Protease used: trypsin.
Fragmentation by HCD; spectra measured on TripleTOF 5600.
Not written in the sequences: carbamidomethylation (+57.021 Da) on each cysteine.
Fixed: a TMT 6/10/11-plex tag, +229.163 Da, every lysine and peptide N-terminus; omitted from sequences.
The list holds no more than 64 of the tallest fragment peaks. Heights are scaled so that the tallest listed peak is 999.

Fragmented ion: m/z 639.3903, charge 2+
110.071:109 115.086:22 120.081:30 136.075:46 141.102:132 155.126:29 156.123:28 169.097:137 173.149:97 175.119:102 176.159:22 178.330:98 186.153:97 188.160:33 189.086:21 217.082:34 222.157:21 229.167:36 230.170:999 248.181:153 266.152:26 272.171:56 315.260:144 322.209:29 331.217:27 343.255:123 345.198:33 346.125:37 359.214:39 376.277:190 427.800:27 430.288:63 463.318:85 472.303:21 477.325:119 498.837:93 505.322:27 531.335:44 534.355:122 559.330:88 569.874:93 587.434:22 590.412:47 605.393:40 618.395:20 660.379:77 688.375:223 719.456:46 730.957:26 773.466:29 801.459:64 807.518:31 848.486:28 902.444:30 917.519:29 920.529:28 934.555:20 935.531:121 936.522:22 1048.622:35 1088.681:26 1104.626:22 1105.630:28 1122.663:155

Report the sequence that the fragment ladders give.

Precursor m/z = 639.3903, charge = 2+, neutral mass = 1276.766 Da.

We read the y series from the C-terminus, starting from water plus a proton (19.018):
y1 376.277: +357.259 = K(+229.16)
y2 477.325: +101.048 = T
y3 590.412: +113.087 = L/I
y4 719.456: +129.044 = E
y6 935.531: +216.075 = possibly D + T, or E + S
Subtracting the last y ion from MH+: 342.24 = L/I with the terminal +229.16

From the N-terminus, the b series, with one proton (1.007) as its origin:
b1 343.255: +342.248 = L/I with the terminal +229.16
b2 430.288: +87.033 = S
b3 559.330: +129.042 = E
b4 688.375: +129.045 = E
b5 801.459: +113.084 = L/I
From the last b ion to the whole peptide (MH+, less water): 458.30 = possibly K(+229.16) + T

matched_peptide = ISEEITK; calculated_mass = 1276.764 Da. The mass differences alone cannot distinguish L from I.

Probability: 99%
Marked peaks: tag ion (230.170); b4 (688.375); y1 (376.277); a1 (315.260); b1 (343.255); y6 (935.531); y2 (477.325); b3 (559.330); a4 (660.379); b5 (801.459); b2 (430.288); y3 (590.412); y4 (719.456); a3 (531.335); int SEE (346.125); y6-H2O (917.519); a5 (773.466)